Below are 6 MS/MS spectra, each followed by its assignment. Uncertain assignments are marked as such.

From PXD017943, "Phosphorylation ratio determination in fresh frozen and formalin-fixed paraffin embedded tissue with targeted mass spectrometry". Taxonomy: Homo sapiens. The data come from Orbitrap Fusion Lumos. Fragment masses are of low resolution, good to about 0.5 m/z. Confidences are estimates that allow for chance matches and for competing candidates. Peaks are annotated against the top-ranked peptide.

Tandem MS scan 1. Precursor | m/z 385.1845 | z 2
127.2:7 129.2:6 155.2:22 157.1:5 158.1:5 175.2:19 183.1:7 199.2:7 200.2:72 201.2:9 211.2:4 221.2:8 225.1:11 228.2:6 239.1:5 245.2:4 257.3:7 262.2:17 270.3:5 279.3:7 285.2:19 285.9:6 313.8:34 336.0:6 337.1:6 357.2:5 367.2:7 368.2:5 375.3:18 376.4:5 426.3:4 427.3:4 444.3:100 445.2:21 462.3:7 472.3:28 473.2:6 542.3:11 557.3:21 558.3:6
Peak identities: 444.3 [y4-H3PO4] | 200.2 [a3] | 445.2 [y4-H3PO4 M+1] | 557.3 [y5-H3PO4] | 175.2 [y1] | 375.3 [y3] | 262.2 [y2] | 542.3 [y4] | 558.3 [y5-H3PO4 M+1] | 228.2 [b3] | 157.1 [y1-H2O] | 245.2 [y2-NH3]
Leading candidate: GGLS[Phospho]ISR
Probability: 0.98
Calculated monoisotopic mass: 768.3531 Da
Observed mass: 768.354 Da

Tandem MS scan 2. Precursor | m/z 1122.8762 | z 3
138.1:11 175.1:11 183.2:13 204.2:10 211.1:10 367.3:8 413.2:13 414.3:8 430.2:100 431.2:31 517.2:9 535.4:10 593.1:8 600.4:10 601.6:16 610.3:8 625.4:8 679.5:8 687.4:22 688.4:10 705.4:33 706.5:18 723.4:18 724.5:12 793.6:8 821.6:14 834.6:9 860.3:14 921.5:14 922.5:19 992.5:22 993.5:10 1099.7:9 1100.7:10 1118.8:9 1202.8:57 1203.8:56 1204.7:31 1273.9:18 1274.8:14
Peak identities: none
Leading candidate: unassigned
Observed mass: 3365.607 Da

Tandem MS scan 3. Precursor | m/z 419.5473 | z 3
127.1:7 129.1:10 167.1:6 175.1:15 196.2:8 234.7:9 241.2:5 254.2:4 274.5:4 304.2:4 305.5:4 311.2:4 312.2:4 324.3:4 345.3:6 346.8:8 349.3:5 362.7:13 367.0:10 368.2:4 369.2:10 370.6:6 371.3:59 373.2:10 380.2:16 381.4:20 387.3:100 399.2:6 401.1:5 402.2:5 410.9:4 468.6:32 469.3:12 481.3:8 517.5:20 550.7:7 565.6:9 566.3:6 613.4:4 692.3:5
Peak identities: 387.3 [precursor-H3PO4 3+] | 381.4 [b7 2+] | 175.1 [y1] | 129.1 [a1] | 481.3 [b5] | 550.7 [y10 2+] | 399.2 [y3] | 241.2 [b5 2+] | 312.2 [y2] | 311.2 [b3] | 254.2 [b2]
Leading candidate: RPGIGLS[Phospho]PSHR
Probability: 0.95
Calculated monoisotopic mass: 1255.6187 Da
Organism: Homo sapiens
Observed mass: 1255.620 Da

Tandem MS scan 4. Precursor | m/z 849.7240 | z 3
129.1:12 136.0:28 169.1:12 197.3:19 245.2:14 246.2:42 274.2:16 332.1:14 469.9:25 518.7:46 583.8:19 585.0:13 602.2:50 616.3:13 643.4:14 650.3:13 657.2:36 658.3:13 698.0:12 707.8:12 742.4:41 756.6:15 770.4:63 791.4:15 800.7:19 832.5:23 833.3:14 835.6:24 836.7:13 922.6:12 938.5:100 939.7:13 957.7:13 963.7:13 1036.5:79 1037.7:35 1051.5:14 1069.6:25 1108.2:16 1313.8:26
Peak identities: 938.5 [y10-H3PO4] | 1036.5 [y10] | 770.4 [b6] | 602.2 [y6] | 518.7 [y10 2+] | 246.2 [y2] | 742.4 [y8-H3PO4] | 657.2 [b5 or b11 2+] | 1313.8 [b11] | 1069.6 [b9] | 469.9 [y10-H3PO4 2+] | 583.8 [b10 2+] | 756.6 [b13 2+] | 1051.5 [b9-H2O] | 245.2 [b2-NH3] | 939.7 [y10-H3PO4 M+1] | 698.0 [b12-H2O 2+]
Leading candidate: FNEEHIPDSPFVVPVAS[Phospho]PSGDAR
Probability: 0.99
Calculated monoisotopic mass: 2546.1479 Da
Organism: Homo sapiens
Observed mass: 2546.150 Da

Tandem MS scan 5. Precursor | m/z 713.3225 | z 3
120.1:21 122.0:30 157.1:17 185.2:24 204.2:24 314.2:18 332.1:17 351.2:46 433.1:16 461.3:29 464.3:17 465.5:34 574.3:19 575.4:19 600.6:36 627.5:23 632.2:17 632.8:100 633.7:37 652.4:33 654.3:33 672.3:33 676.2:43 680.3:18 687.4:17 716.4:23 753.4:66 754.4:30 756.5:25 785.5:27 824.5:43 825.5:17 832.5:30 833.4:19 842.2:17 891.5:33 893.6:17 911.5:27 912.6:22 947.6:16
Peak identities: 753.4 [y7] | 351.2 [y3] | 824.5 [y8] | 672.3 [b7-H3PO4] | 652.4 [y6] | 754.4 [y7 M+1] | 911.5 [y9] | 204.2 [y2] | 120.1 [imm. F] | 825.5 [y8 M+1] | 464.3 [y4] | 893.6 [y9-H2O] | 947.6 [b19-H3PO4 2+]
Leading candidate: GTLS[Phospho]DSEIETNSATSTIFGK
Probability: 0.40
Could also be: GTLSDS[Phospho]EIETNSATSTIFGK, probability 0.30; GT[Phospho]LSDSEIETNSATSTIFGK, probability 0.10; GTLSDSEIET[Phospho]NSATSTIFGK, probability 0.10; something unlisted, probability 0.10
Same sequence; the site is what is uncertain.
Organism: Homo sapiens
Observed mass: 2136.946 Da

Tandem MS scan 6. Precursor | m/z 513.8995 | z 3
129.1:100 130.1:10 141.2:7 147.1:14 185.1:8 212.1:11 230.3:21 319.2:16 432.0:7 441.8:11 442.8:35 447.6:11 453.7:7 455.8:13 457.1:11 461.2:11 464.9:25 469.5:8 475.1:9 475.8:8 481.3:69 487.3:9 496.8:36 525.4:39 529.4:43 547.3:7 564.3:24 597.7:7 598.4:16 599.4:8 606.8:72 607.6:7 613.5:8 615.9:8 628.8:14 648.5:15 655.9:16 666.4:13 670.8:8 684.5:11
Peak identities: 129.1 [y1-H2O] | 606.8 [y11-H3PO4 2+] | 481.3 [precursor-H3PO4 3+] | 529.4 [y5] | 525.4 [y10-H3PO4 2+] | 496.8 [y9-H3PO4 2+] | 230.3 [b2] | 655.9 [y11 2+] | 319.2 [y3] | 648.5 [b12-H3PO4 2+] | 147.1 [y1] | 666.4 [y6] | 212.1 [b2-H2O] | 670.8 [y12-H3PO4 2+]
Leading candidate: TKYGS[Phospho]QEHPIGDK
Probability: 0.99
Calculated monoisotopic mass: 1538.6766 Da
Organism: Homo sapiens
Observed mass: 1538.677 Da